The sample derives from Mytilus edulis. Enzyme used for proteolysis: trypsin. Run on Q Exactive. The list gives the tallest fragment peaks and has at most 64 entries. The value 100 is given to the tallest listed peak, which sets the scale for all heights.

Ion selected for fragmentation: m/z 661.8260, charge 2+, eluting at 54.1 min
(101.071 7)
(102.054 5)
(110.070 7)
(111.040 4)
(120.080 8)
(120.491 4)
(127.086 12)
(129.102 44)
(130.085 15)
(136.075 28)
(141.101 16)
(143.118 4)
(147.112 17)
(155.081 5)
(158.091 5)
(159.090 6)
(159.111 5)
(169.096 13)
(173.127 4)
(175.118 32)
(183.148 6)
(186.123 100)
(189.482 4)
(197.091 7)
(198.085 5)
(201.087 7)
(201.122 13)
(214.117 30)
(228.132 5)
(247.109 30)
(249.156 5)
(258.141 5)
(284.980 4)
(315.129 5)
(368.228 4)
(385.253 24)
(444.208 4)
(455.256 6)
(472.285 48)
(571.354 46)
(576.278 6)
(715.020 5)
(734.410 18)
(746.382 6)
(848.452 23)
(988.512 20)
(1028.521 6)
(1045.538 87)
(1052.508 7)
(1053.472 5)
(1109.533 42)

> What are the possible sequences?
1) NVGGM(ox)NYVSPIR, 0.99

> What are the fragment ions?
175.12 is y1, 385.25 is y3, 472.29 is y4, 571.35 is y5, 734.41 is y6, 848.45 is y7, 1052.51 is y9, 1109.53 is y10, 214.12 is b2, 158.09 is y1-NH3, 368.23 is y3-NH3, 455.26 is y4-NH3, 988.51 is y9-CH4SO, 1045.54 is y10-CH4SO, 197.09 is b2-NH3, 186.12 is a2, 136.08 is Imm-Y